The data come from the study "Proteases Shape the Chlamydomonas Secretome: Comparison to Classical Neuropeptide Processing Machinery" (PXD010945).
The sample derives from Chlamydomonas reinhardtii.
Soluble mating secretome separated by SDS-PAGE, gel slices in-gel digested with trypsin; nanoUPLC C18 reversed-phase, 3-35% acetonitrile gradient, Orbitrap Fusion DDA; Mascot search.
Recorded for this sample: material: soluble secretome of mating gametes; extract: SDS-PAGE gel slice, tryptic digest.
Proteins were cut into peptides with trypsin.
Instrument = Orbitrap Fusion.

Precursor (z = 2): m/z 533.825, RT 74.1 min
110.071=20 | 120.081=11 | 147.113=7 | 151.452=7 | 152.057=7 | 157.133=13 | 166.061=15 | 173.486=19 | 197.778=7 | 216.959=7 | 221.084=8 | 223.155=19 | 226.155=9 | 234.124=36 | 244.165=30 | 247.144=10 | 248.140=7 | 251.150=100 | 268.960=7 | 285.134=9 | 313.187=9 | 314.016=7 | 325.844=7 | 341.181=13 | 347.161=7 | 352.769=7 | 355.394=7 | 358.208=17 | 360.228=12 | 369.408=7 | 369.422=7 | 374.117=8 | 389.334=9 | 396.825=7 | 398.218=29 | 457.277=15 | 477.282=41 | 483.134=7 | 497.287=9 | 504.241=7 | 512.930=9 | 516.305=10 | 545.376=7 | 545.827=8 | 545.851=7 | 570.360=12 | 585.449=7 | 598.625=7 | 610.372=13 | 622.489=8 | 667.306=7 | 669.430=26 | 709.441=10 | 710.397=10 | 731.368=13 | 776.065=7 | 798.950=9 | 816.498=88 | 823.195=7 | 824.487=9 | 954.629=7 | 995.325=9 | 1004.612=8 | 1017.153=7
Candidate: LHFVLVNPK (almost certain)
Modifications: none
Elemental formula: C52H83N13O11
Intensity explained: 56%
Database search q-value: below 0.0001
Species: Chlamydomonas reinhardtii
Residues whose order the peaks leave open: none
Labelled peaks:
110.071  imm(H)
120.081  imm(F)
147.113  y1
223.155  a2
226.155  y2-18
244.165  y2
247.144  internal FV
251.150  b2
285.134  internal HF
341.181  y3-17
358.208  y3
360.228  internal FVL
398.218  b3
457.277  y4
477.282  y8^2
497.287  b4
570.360  y5
610.372  b5
669.430  y6
709.441  b6
816.498  y7